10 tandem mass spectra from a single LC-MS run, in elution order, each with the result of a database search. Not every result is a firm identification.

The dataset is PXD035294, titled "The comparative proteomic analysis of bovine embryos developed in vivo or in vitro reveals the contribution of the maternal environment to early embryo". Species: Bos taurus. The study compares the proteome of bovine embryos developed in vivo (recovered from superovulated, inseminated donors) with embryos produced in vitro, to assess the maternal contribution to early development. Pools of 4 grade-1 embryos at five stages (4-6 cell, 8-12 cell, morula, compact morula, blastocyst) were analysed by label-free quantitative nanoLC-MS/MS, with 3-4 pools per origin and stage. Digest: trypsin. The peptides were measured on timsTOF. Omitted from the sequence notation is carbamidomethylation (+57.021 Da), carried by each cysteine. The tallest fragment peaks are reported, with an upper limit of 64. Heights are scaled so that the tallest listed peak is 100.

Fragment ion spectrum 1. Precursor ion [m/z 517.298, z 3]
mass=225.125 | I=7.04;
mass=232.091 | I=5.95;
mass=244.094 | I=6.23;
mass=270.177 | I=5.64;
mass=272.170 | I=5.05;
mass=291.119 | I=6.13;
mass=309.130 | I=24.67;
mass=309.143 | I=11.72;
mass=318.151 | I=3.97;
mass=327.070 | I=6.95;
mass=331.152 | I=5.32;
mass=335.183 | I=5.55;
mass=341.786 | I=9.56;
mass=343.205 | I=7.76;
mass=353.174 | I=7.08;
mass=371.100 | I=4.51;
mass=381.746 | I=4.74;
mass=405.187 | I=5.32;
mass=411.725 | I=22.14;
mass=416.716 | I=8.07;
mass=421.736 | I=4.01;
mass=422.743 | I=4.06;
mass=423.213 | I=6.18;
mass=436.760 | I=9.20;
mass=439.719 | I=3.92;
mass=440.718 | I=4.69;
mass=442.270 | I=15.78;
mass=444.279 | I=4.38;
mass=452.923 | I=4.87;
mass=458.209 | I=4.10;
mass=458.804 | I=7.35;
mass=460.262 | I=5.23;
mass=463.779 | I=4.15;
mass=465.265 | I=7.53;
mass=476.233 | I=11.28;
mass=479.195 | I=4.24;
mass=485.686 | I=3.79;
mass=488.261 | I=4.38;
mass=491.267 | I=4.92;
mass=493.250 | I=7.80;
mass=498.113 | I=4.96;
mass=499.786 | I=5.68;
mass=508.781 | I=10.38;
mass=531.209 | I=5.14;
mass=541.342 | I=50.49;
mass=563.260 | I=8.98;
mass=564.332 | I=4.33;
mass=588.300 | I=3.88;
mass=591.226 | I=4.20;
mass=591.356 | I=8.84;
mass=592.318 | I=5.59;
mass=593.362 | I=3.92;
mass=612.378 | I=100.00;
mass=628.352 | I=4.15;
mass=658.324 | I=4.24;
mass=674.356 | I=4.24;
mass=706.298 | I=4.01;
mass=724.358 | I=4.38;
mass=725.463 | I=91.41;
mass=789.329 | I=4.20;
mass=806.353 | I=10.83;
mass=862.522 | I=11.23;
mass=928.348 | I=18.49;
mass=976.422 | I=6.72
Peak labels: no assignments
Candidate peptides: no confident match

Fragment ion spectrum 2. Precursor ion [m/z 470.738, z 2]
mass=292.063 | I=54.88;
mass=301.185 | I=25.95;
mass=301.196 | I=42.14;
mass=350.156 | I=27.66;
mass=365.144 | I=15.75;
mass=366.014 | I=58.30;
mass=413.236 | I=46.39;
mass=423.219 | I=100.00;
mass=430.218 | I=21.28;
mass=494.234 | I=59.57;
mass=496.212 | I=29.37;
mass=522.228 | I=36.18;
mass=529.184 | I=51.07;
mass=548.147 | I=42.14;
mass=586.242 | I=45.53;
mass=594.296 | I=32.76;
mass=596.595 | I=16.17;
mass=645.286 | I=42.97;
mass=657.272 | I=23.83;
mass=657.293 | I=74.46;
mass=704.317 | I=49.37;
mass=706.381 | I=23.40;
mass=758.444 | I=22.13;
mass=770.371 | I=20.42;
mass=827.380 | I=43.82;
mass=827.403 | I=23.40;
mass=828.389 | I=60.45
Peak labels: {"y4": 494.234, "y5": 657.293, "y6": 770.371, "y7": 827.403, "y3-CH4SO": 301.185, "y6-CH4SO": 706.381}
Candidate peptides:
1. LGIYEAM[+15.9949]K (fair, 75%)

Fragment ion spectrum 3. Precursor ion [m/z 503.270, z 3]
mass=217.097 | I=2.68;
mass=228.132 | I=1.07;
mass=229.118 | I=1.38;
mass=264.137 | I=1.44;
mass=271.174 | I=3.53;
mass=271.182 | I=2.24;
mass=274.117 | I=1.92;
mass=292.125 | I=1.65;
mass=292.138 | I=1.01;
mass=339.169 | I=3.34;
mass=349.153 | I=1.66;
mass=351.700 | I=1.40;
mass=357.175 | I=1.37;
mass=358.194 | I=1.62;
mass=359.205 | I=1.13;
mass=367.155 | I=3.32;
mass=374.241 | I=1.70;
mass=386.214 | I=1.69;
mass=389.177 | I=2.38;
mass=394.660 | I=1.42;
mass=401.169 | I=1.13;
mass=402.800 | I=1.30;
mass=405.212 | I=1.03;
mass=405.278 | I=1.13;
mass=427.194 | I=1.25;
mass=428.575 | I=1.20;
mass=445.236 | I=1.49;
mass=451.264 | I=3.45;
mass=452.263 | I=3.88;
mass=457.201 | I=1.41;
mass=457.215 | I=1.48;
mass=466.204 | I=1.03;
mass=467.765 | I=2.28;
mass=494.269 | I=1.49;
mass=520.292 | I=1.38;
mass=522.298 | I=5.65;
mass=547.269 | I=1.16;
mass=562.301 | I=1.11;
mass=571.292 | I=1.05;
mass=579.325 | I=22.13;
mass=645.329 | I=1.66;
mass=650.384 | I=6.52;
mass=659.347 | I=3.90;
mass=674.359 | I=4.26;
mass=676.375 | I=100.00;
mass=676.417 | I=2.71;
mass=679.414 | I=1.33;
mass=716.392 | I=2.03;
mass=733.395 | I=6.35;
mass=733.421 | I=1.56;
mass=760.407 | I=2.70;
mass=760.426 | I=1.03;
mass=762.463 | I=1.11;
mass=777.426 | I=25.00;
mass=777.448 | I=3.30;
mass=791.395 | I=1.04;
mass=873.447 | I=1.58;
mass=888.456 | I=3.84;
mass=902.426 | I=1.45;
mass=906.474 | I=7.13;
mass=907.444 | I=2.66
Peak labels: no assignments
Candidate peptides: none found
Seems to contain ions of: VETPGAYLR, charge 2, m/z 503.27; its peaks: b2 229.118, y3 451.264, y5 579.325, y6 676.375, y7 777.426, y8 906.474

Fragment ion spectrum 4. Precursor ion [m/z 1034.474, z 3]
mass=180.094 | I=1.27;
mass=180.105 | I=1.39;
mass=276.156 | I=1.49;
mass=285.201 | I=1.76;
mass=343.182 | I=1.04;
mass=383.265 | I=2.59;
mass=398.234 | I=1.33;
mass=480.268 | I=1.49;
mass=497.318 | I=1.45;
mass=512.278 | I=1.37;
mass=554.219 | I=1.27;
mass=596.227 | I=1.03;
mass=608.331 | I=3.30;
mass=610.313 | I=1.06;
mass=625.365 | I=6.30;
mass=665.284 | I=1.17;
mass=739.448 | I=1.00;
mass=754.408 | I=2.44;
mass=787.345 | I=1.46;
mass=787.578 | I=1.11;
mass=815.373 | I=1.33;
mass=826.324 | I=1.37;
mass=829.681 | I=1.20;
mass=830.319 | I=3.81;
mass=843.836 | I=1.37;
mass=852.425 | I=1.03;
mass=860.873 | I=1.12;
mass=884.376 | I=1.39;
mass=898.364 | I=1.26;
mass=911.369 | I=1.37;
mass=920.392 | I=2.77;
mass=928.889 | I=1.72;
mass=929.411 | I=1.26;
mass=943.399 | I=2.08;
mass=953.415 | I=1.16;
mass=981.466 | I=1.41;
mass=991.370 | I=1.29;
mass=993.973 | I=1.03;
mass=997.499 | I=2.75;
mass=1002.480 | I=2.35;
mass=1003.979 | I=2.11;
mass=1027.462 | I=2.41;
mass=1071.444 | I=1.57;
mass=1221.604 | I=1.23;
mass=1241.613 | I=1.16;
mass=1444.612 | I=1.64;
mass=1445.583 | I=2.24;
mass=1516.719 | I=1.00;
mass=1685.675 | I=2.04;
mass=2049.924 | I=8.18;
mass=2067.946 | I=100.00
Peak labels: no assignments
Candidate peptides: unknown
Seems to contain ions of: VLAVNQENEQLM[+15.9949]EDYEK, charge 2, m/z 1034.48; its peaks: y2 276.156, b4 383.265, b6 625.365, b7 754.408, y6 830.319, b9 997.499

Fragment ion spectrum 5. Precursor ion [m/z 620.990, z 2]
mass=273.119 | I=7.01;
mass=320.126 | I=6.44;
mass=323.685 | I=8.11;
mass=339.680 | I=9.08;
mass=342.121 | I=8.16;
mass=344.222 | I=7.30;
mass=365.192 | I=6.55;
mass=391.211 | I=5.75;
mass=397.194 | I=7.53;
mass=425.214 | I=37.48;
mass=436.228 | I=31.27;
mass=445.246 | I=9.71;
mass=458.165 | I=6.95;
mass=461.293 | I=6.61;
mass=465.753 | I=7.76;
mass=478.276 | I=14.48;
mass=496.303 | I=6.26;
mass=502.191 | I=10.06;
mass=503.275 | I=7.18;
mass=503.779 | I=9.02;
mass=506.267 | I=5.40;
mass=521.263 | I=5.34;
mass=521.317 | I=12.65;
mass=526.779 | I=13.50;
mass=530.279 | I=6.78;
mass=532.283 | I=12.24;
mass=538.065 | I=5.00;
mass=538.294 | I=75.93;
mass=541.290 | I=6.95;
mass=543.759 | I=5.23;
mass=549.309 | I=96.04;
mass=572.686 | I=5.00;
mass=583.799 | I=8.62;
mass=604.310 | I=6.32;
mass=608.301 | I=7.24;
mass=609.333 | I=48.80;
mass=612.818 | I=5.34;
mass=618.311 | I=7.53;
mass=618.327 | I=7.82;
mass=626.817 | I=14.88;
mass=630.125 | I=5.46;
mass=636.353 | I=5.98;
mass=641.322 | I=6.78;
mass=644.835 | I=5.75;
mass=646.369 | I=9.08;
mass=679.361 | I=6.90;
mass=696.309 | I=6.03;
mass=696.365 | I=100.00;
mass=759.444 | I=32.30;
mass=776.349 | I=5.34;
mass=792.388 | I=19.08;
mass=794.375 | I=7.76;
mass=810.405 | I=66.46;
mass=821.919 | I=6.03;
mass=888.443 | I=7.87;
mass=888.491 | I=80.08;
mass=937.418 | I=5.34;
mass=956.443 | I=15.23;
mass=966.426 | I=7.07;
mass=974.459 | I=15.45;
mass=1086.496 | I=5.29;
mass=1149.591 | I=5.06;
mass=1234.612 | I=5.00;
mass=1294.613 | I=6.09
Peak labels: no assignments
Candidate peptides: unidentified

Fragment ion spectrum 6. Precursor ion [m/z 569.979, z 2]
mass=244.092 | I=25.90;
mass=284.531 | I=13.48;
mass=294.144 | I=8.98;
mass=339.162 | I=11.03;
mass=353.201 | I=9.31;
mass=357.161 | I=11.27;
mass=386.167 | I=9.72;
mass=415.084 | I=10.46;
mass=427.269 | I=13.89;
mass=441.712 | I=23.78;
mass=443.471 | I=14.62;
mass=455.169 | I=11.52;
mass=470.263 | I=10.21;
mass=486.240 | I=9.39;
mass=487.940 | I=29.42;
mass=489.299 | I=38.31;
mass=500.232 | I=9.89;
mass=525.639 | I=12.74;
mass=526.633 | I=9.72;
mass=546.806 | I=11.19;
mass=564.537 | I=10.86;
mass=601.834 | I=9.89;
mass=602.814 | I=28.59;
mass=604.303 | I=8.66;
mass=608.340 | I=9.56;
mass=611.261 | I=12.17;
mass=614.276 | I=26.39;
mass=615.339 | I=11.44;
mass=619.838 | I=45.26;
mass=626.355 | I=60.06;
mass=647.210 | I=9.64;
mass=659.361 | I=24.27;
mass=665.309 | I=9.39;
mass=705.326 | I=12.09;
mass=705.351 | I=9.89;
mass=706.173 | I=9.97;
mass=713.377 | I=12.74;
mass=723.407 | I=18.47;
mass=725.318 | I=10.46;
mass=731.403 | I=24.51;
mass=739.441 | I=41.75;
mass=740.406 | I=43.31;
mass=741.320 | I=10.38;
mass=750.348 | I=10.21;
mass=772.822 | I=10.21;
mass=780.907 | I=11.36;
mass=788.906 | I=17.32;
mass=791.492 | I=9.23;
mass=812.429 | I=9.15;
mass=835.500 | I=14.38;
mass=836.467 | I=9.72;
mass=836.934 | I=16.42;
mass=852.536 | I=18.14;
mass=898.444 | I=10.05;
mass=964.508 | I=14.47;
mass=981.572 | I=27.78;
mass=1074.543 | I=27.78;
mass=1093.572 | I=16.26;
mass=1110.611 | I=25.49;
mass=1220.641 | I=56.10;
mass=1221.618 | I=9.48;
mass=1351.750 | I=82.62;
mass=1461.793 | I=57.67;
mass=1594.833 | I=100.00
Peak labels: no assignments
Candidate peptides: unidentified

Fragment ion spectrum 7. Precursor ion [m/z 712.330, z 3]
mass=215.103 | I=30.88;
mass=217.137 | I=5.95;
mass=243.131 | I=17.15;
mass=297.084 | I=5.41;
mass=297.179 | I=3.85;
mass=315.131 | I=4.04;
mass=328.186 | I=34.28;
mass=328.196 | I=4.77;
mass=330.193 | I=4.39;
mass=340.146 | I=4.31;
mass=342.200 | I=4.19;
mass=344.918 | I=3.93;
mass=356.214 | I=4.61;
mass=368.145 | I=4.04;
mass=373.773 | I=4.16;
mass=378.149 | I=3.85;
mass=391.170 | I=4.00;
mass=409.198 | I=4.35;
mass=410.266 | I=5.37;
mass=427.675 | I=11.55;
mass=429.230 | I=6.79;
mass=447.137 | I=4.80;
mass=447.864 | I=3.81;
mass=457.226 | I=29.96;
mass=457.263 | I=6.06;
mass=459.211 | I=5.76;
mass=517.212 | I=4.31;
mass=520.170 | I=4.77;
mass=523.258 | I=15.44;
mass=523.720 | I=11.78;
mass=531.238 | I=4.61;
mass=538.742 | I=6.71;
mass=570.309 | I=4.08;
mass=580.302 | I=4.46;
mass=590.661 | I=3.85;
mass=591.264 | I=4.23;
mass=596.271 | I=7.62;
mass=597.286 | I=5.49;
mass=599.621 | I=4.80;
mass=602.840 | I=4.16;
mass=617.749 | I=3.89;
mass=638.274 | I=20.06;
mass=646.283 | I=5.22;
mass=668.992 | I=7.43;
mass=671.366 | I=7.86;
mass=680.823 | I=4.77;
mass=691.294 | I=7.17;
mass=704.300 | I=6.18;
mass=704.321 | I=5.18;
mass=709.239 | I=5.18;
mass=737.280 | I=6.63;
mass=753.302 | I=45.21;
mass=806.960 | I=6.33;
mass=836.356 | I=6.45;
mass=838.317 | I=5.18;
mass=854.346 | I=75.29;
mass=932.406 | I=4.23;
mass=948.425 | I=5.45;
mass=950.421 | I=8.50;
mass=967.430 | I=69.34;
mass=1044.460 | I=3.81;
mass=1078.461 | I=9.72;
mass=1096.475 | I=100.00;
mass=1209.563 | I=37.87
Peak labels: no assignments
Candidate peptides: no confident match

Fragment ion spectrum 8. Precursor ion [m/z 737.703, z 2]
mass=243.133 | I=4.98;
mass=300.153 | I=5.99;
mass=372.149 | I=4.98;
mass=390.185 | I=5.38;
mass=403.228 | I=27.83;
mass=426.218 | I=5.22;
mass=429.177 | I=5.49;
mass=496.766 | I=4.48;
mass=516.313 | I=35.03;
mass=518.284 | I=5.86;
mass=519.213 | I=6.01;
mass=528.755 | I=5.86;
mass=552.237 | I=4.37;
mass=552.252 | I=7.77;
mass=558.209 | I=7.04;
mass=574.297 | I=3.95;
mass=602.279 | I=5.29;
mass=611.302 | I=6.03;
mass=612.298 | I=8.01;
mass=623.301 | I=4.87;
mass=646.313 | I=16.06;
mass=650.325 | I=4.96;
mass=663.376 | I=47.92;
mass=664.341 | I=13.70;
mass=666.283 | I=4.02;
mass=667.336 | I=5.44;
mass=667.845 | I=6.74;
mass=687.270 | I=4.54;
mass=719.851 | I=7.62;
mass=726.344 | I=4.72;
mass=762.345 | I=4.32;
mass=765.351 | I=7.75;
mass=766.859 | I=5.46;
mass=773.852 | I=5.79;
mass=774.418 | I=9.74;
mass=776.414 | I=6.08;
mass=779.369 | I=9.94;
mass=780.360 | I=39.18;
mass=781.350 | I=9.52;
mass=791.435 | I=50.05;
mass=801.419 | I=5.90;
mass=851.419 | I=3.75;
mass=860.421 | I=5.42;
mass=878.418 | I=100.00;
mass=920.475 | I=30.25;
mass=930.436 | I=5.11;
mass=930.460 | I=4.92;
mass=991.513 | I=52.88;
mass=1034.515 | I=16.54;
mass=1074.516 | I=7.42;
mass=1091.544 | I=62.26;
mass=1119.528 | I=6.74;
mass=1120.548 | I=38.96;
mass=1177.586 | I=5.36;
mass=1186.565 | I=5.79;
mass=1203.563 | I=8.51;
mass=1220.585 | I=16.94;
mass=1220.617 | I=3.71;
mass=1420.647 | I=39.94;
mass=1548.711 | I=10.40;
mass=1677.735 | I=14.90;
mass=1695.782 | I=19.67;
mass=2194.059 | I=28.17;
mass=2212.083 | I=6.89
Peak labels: no assignments
Candidate peptides: unidentified

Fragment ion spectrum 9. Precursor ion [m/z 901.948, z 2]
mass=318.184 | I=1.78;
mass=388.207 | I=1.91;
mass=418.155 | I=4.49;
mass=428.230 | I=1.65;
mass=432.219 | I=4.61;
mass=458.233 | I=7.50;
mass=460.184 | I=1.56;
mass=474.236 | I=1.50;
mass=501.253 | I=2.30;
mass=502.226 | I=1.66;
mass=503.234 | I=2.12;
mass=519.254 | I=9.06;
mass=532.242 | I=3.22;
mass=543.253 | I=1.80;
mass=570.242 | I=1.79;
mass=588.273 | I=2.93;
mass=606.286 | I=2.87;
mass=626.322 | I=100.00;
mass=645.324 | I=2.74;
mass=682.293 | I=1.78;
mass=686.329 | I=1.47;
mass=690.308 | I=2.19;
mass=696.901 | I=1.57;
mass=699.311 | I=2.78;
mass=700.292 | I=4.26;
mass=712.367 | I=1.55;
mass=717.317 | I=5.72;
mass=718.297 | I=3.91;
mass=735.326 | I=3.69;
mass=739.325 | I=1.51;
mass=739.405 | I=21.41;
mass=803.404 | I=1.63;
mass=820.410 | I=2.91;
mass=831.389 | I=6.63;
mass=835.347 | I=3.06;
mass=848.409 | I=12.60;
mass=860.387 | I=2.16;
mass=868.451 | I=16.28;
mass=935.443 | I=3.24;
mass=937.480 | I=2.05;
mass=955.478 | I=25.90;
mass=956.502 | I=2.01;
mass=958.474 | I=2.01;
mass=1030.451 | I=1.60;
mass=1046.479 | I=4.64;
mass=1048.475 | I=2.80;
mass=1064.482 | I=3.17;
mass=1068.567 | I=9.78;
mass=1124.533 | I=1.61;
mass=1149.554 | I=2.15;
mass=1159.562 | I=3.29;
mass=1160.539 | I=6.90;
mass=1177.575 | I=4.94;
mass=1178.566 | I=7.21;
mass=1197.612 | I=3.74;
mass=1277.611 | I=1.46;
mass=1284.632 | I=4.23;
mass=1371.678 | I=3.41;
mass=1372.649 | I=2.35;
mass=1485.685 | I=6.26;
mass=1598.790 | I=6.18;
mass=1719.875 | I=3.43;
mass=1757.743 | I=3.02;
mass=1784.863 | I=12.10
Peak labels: {"y4": 458.233, "y6": 626.322, "y7": 739.405, "y8": 868.451, "y9": 955.478, "y10": 1068.567, "y11": 1197.612, "y12": 1284.632, "y13": 1371.678, "y13^2": 686.329, "y15": 1598.790, "b3": 318.184, "b4": 432.219, "b5": 519.254, "b6": 606.286, "b7": 735.326, "b8": 848.409, "b9": 935.443, "b10": 1064.482, "b11": 1177.575, "y9-H2O": 937.480, "b5-NH3": 502.226, "b6-H2O": 588.273, "b7-H2O": 717.317, "b7-NH3": 718.297, "b8-NH3": 831.389, "b10-H2O": 1046.479, "b11-H2O": 1159.562, "b11-NH3": 1160.539, "a8": 820.410, "int NSSE": 418.155}
Candidate peptides:
1. GFLNSSELSELPAGPER (firm, 99%)
Cleavages seen: 11 of 16
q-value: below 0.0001
Order taken from the database: G1-F2, P12-A13, G14-R17

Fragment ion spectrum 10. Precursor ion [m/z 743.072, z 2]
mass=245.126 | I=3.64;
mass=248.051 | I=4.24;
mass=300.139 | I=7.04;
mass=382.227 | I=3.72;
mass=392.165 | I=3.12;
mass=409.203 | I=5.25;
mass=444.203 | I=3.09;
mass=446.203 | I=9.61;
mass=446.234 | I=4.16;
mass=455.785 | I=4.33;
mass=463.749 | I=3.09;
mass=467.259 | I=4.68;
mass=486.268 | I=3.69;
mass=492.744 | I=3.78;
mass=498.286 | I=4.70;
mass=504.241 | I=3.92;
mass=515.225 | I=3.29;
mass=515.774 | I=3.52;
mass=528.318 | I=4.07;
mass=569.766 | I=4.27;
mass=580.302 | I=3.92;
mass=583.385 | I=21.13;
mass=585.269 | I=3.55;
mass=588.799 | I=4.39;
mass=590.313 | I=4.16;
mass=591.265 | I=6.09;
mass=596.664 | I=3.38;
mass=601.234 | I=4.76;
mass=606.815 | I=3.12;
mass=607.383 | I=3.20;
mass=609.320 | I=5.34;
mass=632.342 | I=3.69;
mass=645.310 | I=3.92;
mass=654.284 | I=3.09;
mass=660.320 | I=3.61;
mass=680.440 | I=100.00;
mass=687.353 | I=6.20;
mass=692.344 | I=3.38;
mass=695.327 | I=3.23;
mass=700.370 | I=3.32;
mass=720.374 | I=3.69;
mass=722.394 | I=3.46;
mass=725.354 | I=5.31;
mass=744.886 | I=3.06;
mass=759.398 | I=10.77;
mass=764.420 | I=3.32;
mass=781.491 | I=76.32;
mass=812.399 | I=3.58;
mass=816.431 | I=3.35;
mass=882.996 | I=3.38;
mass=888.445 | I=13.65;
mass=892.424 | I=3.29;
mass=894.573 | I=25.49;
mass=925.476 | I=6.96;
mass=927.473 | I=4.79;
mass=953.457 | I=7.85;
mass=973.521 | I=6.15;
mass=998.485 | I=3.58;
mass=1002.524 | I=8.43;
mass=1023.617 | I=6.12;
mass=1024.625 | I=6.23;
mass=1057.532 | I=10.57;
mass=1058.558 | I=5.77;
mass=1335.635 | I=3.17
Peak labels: no assignments
Candidate peptides: unknown
Seems to contain ions of: MSVQPTVSLGGFEITPPVVLR, charge 3, m/z 743.07; its peaks: b4 446.203, y6 680.440, y7 781.491, y8 894.573, y9 1023.617, b11 1057.532